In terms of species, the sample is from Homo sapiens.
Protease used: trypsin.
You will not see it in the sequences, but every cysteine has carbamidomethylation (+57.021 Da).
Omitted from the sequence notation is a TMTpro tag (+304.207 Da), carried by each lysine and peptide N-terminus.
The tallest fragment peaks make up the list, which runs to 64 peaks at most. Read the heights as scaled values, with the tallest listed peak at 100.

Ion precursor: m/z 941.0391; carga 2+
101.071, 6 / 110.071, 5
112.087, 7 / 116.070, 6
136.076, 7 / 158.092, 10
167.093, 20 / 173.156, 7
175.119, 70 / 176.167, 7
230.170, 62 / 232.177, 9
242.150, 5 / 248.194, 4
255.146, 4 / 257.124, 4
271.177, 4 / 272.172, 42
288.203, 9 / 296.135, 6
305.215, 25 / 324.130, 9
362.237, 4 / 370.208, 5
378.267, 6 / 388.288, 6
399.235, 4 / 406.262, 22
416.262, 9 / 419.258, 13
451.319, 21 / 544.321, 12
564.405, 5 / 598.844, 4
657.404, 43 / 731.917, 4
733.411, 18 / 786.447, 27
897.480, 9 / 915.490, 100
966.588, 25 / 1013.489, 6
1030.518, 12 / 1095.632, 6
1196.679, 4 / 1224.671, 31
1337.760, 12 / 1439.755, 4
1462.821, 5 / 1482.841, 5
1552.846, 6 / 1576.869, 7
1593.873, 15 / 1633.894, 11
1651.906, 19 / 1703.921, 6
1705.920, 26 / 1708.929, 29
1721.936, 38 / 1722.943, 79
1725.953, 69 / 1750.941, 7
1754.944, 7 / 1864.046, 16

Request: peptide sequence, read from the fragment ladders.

Precursor record: m/z 941.0391 | charge 2+ | neutral mass 1880.064 Da.

y ladder, read from the C-terminal end, beginning with water plus a proton (19.018):
y1 175.119: +156.101 = R
y2 288.203: +113.084 = L/I
y3 416.262: +128.059 = Q
y4 544.321: +128.059 = Q
y5 657.404: +113.083 = L/I
y6 786.447: +129.043 = E
y7 915.490: +129.043 = E
y8 1030.518: +115.028 = D
y9 1462.821: +432.303 = K(+304.21)
Last y -> MH+ (whole peptide): 418.25 = N with the terminal +304.21

b ions: N-terminus first, starting mass one proton (1.007):
b1 419.258: +418.251 = N with the terminal +304.21
b3 966.588: +547.330 = a gap, perhaps D + K(+304.21)
b4 1095.632: +129.044 = E
b5 1224.671: +129.039 = E
b6 1337.760: +113.089 = L/I
b8 1593.873: +256.113 = maybe Q + Q
Remaining mass between the last b ion and MH+ - H2O: 269.19 = a gap, perhaps L/I + R

NKDEEIQQLR, calculated mass 1880.061 Da, is the peptide that was matched. The mass differences alone cannot distinguish L from I.

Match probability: 99%
Annotation:
y1: 175.119
y2: 288.203
y3: 416.262
y4: 544.321
y5: 657.404
y6: 786.447
y7: 915.490
y8: 1030.518
y9: 1462.821
y9 2+: 731.917
b1: 419.258
b3: 966.588
b4: 1095.632
b5: 1224.671
b6: 1337.760
b7 2+: 733.411
b8: 1593.873
y1-NH3: 158.092
y2-NH3: 271.177
y3-NH3: 399.235
y7-H2O: 897.480
y8-NH3: 1013.489
a5: 1196.679
IQ internal: 242.150
QQ internal: 257.124
IQQ internal: 370.208
Imm-Q: 101.071
Imm-R-NH3: 112.087
tag ion: 305.215